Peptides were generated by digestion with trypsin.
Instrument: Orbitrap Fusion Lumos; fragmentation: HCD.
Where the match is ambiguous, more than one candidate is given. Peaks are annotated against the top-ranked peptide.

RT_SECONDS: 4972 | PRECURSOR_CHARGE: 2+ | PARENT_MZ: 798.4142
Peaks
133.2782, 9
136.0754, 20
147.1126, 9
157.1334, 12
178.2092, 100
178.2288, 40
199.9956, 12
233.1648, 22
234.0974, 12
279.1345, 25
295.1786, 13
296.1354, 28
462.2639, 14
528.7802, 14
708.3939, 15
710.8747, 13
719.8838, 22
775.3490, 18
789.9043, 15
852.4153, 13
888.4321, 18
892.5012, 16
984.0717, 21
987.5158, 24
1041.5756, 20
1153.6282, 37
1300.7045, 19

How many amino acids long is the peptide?
A total of 14 residues.

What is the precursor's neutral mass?
1594.814 Da, which is the difference m/z − 1.00728 multiplied by 2.

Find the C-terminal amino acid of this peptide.
It is lysine (K).

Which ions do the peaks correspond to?
147.1126 = y1+ +K, 462.2639 = y4+ +TDV, 708.3939 = y6+ +VF, 892.5012 = y8+ +AI, 1153.6282 = y10+ +NF, 1300.7045 = y11+ +F, 296.1354 = b3+ +GTH, 775.3490 = b7+, 888.4321 = b8+ +I, 987.5158 = b9+ +V, 710.8747 = y12-NH3++, 789.9043 = p-NH3++

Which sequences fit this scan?
GTHFNFAIVFTDVK, almost certain

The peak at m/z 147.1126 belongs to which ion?
m/z 147.1126 is identified as y1+, representing the last residue (K), charge 1+.